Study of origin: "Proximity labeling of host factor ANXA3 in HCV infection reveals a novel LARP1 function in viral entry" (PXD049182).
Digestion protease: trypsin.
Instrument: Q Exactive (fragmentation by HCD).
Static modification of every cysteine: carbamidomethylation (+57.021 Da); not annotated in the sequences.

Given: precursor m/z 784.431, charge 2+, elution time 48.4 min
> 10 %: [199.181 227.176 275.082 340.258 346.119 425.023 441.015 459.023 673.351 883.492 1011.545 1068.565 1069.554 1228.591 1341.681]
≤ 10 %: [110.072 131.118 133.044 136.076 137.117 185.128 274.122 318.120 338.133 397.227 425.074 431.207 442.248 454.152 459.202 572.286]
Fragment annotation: 133.044 -> immonium C(cam), 185.128 -> y1, 199.181 -> a2, 227.176 -> b2, 274.122 -> internal-LC, 275.082 -> internal-CGG, 340.258 -> b3, 346.119 -> internal-CGGA, 442.248 -> y8^2+, 673.351 -> y6, 883.492 -> y8, 1011.545 -> y10, 1068.565 -> y11, 1228.591 -> y12, 1341.681 -> y13
Top hit: LLLCGGAPLSATTQR(+10.01) - 0.99
Modifications: a heavy SILAC label on R15 | Share of listed intensity explained: 71% | Bonds covered: 7 of 14 | Protein match: Fatty acid CoA ligase Acsl3 (ACSL3, O95573) | Position in protein: 447-461 | Neutral mass: 1566.847 Da